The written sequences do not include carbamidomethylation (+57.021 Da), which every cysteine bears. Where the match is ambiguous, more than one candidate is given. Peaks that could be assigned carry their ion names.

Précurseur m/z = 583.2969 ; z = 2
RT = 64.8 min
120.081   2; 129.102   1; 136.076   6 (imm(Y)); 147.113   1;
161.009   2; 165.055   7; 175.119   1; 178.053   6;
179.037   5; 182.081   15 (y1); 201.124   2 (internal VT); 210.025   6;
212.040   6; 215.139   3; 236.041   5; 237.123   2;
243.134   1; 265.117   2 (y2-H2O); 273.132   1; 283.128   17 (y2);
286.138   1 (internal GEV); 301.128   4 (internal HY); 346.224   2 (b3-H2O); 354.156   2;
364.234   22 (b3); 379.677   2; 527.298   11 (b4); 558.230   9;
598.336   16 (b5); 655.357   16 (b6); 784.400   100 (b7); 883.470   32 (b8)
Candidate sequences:
* LLHYAGEVTY (99%)
Theoretical neutral mass: 1164.5815 Da
Share of listed intensity explained: 80%
Cleavages seen: 7 of 9
Observed mass: 1164.579 Da
Termini: one end was not made by the enzyme

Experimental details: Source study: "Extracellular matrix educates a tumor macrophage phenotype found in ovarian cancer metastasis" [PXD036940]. The sample was prepared from Homo sapiens. Conditions of this sample: clinical group: ovarian cancer metastasis; extract: ECM enrichment, urea solubilization, trypsin digest. The digesting enzyme was trypsin. Mass spectrometer used: Q Exactive.